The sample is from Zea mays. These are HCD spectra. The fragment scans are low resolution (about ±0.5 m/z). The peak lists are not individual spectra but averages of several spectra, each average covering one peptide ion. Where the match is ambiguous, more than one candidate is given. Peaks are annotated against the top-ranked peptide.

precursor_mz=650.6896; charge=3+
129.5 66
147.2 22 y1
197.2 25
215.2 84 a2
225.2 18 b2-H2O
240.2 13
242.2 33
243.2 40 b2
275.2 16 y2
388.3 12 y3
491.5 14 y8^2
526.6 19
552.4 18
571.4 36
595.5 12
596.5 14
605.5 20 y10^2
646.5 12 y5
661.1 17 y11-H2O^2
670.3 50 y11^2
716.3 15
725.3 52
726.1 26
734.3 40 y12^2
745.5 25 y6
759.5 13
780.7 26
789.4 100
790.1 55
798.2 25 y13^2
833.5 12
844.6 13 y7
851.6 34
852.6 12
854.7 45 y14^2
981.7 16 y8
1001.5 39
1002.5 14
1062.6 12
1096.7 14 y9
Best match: ELIQQELDHVVEELKK
Estimated probability: 99%
Chemical formula: C86H144N22O29
Intensity explained: 43%